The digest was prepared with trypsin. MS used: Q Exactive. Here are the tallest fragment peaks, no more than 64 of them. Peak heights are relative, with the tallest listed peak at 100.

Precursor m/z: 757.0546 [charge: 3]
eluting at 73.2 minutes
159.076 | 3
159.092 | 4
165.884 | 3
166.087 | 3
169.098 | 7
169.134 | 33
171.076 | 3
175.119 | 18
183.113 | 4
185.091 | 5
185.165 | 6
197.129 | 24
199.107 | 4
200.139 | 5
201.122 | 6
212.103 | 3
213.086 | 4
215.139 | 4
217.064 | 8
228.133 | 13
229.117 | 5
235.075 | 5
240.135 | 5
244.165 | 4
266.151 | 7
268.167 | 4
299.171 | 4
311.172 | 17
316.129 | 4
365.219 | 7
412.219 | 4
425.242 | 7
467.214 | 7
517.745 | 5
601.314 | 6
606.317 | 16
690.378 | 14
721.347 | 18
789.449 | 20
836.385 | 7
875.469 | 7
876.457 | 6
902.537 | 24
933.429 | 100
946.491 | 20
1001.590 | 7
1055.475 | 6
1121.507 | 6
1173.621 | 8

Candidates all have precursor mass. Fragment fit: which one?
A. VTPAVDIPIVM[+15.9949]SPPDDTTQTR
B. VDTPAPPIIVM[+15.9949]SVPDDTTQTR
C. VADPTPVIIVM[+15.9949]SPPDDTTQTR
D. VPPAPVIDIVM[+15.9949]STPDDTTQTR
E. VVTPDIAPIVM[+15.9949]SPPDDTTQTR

VPPAPVIDIVM[+15.9949]STPDDTTQTR, candidate D.

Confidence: very strong, 99%
Labelled peaks: int. PA 169.10 | a(2)+ 169.13 | y(1)+ 175.12 | int. PD-CO 185.09 | b(2)+ 197.13 | int. TP 199.11 | int. ID-CO 201.12 | int. PD 213.09 | int. M[+15.9949]S-H2O 217.06 | int. ID 229.12 | int. M[+15.9949]S 235.08 | int. PPA 266.15 | int. APV 268.17 | b(4)+ 365.22 | int. PVID 425.24 | y(8)++ 467.21 | y(9)++ 517.75 | y(5)+ 606.32 | y(6)+ 721.35 | b(8)+ 789.45 | y(7)+ 836.39 | b(9)+ 902.54 | y(8)+ 933.43 | b(10)+ 1001.59 | y(10)+ 1121.51